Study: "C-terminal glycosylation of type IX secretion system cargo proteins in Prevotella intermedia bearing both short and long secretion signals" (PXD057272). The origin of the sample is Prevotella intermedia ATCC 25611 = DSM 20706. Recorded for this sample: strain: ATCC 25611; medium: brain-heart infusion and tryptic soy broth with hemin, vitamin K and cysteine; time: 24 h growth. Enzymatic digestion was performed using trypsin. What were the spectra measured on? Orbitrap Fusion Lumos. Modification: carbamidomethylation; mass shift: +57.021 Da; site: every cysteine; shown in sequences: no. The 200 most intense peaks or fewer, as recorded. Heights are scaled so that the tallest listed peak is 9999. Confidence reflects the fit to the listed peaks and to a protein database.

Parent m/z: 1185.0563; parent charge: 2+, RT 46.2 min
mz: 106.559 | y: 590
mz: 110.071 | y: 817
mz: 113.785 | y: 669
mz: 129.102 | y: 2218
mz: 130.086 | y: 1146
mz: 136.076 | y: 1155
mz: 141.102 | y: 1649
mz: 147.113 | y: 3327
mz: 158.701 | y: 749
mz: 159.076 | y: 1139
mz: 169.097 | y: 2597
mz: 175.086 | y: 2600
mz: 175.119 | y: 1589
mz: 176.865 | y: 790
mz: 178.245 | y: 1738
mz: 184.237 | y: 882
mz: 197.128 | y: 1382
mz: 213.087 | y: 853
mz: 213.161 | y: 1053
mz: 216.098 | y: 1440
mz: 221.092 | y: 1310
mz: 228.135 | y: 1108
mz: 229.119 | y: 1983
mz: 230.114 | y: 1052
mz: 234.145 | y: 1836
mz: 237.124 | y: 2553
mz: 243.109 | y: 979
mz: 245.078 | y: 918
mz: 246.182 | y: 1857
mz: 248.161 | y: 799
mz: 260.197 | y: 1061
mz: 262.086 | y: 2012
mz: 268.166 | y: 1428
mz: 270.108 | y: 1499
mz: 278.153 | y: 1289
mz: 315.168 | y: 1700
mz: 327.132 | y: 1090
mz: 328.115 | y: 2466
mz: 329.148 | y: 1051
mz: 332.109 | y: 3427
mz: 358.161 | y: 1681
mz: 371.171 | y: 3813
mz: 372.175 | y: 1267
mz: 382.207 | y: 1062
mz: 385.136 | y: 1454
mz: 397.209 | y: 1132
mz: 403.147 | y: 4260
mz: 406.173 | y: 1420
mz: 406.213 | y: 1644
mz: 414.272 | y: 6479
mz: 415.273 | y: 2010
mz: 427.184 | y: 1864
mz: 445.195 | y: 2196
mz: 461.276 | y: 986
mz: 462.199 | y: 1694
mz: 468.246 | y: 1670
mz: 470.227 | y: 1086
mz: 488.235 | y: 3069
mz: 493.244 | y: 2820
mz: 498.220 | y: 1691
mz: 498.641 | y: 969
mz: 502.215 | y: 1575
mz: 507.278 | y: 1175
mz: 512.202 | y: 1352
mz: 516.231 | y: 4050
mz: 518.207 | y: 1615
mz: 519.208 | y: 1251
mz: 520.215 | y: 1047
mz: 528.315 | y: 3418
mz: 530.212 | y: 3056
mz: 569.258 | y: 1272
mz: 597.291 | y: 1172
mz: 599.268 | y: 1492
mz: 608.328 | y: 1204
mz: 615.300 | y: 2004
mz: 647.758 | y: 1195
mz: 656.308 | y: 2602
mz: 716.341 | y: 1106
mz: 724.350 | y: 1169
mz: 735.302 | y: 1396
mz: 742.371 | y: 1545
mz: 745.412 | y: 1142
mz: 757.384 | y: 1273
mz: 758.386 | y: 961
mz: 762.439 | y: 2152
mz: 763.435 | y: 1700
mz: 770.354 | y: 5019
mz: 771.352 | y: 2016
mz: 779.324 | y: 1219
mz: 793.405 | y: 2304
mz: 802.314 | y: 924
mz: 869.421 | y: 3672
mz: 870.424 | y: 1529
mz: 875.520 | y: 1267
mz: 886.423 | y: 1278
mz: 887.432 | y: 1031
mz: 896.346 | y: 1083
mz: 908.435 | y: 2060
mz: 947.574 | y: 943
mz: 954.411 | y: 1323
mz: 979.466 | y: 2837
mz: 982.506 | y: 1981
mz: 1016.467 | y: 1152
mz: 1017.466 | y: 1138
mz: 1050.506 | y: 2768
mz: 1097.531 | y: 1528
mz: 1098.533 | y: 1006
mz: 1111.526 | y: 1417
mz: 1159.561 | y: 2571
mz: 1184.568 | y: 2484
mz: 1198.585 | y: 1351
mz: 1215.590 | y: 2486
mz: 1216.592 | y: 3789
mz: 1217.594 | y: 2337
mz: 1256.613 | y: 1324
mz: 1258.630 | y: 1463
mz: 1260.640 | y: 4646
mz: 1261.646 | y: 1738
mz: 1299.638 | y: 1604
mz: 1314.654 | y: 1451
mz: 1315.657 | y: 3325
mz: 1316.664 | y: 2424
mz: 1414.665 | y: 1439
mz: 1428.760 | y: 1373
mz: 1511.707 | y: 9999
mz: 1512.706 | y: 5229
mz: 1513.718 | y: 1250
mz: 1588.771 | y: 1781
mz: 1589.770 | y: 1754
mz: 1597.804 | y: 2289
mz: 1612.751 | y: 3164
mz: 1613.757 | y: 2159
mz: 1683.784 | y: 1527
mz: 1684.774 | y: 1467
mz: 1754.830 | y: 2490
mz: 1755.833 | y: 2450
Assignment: ASEDLVAATPDTTDLVNYSGAMK - 99%
Chemical formula: C100H161N25O39S
Cleavages seen: 19 of 22
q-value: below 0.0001
Residues the ladder does not order: A1-S2, E3-D4, G20-A21
Ions assigned: y14 at 1511.707, y14 13C at 1512.706, y7 at 770.354, b4 at 403.147, b5 at 516.231, y8 at 869.421, internal SED at 332.109, y1 at 147.113, y15 at 1612.751, a5 at 488.235, internal PDTTD at 530.212, y5 at 493.244, y6 at 656.308, y17 at 1754.830, y17 13C at 1755.833, y1-18 at 129.102, internal SEDL at 445.195, y15 13C at 1613.757, y7 13C at 771.352, b6 at 615.300, y9 at 982.506, b5-18 at 498.220, internal EDL at 358.161, y4 at 406.213, y12 at 1299.638, y8 13C at 870.424, y10 at 1097.531, y16 at 1683.784, b3-18 at 270.108, y16 13C at 1684.774, b4-18 at 385.136, internal SGA at 216.098, y13 at 1414.665, y11 at 1198.585, y2 at 278.153, y14 13C2 at 1513.718, b6-18 at 597.291, imm Y at 136.076, y1-17 at 130.086, b2 at 159.076, y10 13C at 1098.533